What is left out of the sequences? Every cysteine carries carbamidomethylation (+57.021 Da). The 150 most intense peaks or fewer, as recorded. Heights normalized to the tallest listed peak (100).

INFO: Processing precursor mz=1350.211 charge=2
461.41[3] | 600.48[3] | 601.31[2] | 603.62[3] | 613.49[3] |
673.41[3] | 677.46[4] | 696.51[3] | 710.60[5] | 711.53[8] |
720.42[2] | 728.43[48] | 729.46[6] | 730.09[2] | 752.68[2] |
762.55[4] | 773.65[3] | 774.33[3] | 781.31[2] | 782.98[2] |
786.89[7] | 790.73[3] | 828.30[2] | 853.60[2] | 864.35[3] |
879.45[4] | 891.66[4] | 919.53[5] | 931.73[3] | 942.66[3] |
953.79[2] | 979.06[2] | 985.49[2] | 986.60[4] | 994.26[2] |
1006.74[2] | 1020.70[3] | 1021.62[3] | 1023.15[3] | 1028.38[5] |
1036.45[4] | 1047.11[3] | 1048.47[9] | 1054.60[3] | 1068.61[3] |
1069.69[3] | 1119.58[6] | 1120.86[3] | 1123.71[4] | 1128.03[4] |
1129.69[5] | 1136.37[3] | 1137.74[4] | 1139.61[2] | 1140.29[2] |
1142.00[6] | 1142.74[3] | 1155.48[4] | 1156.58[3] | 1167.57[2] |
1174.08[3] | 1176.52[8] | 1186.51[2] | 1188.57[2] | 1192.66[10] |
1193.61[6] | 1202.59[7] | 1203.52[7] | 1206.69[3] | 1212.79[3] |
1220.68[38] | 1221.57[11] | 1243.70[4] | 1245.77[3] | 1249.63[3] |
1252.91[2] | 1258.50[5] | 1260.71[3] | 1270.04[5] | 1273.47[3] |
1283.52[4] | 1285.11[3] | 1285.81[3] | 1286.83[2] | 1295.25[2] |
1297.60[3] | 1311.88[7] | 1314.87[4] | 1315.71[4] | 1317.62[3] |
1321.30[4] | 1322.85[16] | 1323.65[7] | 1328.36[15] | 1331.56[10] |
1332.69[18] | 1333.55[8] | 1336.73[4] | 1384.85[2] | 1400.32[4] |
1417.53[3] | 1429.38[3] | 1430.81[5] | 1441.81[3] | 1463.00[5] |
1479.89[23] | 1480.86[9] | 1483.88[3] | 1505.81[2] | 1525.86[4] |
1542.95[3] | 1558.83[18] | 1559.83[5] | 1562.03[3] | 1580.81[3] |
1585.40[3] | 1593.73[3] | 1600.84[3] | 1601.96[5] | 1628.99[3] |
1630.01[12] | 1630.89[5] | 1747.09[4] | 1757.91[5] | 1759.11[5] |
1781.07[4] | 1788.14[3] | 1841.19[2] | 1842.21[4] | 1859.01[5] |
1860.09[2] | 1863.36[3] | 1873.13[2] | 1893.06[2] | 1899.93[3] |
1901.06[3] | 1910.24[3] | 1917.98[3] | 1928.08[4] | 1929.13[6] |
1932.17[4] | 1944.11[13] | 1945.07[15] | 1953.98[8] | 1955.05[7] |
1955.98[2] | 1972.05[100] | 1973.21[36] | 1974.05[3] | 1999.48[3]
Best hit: AINRMGFEEATPIQAQTIPLGLSNK
Conf.: confident
Monoisotopic mass: 2698.4112 Da | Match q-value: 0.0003 | Protein: DEAD-box ATP-dependent RNA helicase CshA (cshA, P96614) | Position in protein: 17-41 | Organism: Bacillus subtilis
Interpreted peaks:
461.41 y4
711.53 y7-17
728.43 y7
729.46 y7 M+1
762.55 a7
919.53 b8
942.66 y9
1048.47 b9
1119.58 b10
1192.66 a11
1202.59 b11-18
1220.68 b11
1221.57 b11 M+1
1317.62 b12
1430.81 b13
1479.89 y14
1480.86 y14 M+1
1558.83 b14
1559.83 b14 M+1
1630.01 b15
1630.89 b15 M+1
1757.91 b16
1781.07 y17
1859.01 b17
1860.09 b17 M+1
1893.06 y18-17
1944.11 a18
1953.98 b18-18
1972.05 b18
1973.21 b18 M+1

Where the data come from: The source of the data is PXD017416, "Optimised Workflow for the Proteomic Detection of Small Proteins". The sample comes from Bacillus subtilis subsp. subtilis str. 168. Sample details: strain: 168 trp+; material: cells (intracellular proteins); extract: Lys-C digest; method: LTQ Orbitrap Elite, CID. Fragmentation used: CID. Low-resolution MS/MS; allow 0.5 m/z on fragment masses.